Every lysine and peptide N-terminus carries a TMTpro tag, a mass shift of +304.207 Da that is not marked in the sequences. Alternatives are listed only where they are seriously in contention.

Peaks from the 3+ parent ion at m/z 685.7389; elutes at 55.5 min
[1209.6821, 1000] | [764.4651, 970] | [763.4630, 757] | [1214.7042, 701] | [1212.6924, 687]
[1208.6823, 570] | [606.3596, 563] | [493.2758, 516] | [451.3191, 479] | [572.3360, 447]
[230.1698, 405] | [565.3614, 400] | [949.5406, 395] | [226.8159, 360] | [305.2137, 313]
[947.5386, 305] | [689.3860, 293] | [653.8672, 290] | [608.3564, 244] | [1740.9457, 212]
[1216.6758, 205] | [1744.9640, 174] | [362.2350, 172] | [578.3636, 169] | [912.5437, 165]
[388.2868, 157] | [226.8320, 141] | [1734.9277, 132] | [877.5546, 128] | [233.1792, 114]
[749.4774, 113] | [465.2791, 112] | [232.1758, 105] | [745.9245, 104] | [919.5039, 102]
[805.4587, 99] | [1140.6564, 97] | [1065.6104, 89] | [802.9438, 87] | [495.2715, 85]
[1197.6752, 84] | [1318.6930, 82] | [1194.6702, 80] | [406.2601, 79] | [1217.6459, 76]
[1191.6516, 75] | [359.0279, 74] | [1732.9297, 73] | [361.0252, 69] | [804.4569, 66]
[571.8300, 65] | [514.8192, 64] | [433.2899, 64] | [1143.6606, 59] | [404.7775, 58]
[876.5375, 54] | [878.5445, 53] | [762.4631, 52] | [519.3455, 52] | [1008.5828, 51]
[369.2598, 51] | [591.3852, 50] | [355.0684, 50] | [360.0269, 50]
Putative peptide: KAGYDYALNK [confident]
Molecular formula: C76[13C]21H154N16[15N]6O25 | Calculated monoisotopic mass: 2054.1982 Da | Intensity explained: 22% | Backbone bonds with an ion: 9 of 9 | Species: Bdellovibrio bacteriovorus | Order taken from the database: none
Annotation: y1 451.3191, y2 565.3614, y4 749.4774, y5 912.5437, y9 1318.6930, b1^2 369.2598, b2^2 404.7775, b3^2 433.2899, b4^2 514.8192, b5 1143.6606, b5^2 572.3360, b6^2 653.8672, b7^2 689.3860, b8^2 745.9245, b9^2 802.9438, tag ion 305.2137

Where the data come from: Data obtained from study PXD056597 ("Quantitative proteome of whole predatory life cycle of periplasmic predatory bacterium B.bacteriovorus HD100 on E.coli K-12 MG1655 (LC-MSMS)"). Organism(s): Bdellovibrio bacteriovorus HD100. The sample: strain: HD100 and K-12 MG1655; material: cell pellet; genotype: wild type; medium: Ca/HEPES buffer. Protein cleavage by trypsin. Note that the instrument was Orbitrap Fusion Lumos.